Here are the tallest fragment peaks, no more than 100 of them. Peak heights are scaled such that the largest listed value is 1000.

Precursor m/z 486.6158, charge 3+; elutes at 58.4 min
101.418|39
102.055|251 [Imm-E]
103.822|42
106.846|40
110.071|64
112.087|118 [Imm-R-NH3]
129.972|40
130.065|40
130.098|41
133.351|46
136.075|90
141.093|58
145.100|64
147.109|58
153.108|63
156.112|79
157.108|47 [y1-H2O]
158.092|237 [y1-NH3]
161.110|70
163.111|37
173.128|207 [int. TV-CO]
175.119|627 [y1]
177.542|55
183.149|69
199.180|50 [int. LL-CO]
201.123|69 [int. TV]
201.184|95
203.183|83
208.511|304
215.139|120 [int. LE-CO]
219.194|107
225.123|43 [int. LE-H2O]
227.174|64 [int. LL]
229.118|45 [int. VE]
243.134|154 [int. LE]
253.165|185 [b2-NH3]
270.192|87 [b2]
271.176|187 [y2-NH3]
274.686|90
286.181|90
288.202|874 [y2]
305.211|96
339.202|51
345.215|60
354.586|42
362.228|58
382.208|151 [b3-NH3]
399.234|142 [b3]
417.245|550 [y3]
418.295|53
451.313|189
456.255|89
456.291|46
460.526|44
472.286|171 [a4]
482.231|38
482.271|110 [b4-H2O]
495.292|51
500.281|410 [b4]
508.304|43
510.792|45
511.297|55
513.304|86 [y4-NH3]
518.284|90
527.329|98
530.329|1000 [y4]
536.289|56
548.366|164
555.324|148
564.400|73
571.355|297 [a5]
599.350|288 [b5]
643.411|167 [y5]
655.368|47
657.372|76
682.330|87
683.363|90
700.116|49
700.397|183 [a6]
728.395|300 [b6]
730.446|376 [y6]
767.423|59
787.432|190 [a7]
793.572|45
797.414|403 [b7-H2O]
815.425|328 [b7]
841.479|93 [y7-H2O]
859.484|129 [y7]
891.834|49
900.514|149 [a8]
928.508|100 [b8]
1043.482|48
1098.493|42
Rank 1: LRETVESLLELR - 0.99
Theoretical neutral mass: 1456.8249 Da; Error: +0.4 ppm; Intensity explained: 69%; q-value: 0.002; Measured neutral mass: 1456.826 Da

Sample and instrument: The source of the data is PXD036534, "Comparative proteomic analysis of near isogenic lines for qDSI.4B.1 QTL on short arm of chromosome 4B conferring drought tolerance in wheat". In terms of species, the sample is from Triticum aestivum. Sample conditions: strain: near-isogenic line pair qDSI.4B.1-8; material: flag leaf; time: 7 days after anthesis; fraction: 8. Protein digestion was performed with trypsin. MS used: Q Exactive HF.